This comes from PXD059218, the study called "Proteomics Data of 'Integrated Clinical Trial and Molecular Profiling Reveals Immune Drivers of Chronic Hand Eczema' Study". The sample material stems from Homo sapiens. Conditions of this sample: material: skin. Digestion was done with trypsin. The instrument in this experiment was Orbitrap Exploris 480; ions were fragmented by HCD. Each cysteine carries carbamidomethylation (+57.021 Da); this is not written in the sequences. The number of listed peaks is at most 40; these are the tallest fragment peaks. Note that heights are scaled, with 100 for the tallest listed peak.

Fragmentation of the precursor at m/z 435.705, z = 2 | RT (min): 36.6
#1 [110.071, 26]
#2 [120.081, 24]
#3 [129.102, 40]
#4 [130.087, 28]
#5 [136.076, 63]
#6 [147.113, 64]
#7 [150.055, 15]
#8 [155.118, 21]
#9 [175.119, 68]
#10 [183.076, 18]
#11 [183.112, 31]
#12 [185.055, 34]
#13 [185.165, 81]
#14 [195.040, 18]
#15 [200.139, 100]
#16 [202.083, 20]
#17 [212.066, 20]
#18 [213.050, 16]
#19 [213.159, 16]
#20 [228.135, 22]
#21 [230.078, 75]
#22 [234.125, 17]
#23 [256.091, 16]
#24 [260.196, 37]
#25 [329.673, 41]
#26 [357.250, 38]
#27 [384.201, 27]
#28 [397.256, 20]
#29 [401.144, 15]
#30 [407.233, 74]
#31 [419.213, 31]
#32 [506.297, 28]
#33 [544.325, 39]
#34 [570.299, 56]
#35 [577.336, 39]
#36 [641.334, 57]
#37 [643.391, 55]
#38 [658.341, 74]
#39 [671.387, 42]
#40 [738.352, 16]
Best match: DNAYM[+15.9949]IK (near certain)
Modifications: oxidation on M5
Formula: C37H59N9O13S
Matched intensity: 42%
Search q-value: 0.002
Precursor neutral mass: 869.395 Da
Peptide ends: one end was not made by the enzyme
Identified fragments:
mz,ion
147.113,y1
260.196,y2
407.233,y3
570.299,y4
641.334,y5
230.078,b2
129.102,y1-H2O
130.087,y1-NH3
506.297,y4-CH4SO
577.336,y5-CH4SO
738.352,y6-NH3
212.066,b2-H2O
213.050,b2-NH3
202.083,a2
136.076,imm(Y)